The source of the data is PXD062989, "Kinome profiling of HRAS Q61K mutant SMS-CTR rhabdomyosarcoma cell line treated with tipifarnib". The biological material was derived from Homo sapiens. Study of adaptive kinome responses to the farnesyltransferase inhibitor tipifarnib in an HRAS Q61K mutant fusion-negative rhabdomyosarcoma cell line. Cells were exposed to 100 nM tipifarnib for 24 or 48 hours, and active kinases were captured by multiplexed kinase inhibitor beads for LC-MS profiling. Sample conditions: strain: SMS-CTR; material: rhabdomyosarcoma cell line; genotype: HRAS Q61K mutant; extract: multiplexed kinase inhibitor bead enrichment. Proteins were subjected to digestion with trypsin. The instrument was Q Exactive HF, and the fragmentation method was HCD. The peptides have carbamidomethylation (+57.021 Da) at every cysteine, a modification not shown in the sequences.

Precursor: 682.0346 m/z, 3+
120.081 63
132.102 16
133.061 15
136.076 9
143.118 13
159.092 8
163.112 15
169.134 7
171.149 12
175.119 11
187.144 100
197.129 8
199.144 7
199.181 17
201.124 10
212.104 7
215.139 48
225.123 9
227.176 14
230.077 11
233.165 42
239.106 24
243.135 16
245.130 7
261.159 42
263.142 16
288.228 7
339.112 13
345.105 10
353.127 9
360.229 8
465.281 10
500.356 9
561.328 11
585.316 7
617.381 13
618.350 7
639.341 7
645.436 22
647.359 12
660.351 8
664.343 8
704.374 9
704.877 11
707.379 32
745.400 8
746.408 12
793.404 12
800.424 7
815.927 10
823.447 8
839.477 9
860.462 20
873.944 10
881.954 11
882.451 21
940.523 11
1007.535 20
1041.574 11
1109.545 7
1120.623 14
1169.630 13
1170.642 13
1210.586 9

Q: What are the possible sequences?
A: FLVVGDPFGATTHSDLVLR
Posterior probability: 99%
Alternatives: none found

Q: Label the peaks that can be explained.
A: immonium F 120.081, y(1)+ 175.119, a(2)+ 233.165, b(2)+ 261.159, b(3)+ 360.229, y(4)+ 500.356, y(11)++ 585.316, y(13)++ 707.379, y(15)++ 793.404, y(7)+ 839.477, y(8)+ 940.523, y(9)+ 1041.574, y(11)+ 1169.630, y(11)+ isotope 1170.642

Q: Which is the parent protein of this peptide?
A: Diphthine methyl ester synthase (DPH5, Q9H2P9), residues 79 to 97.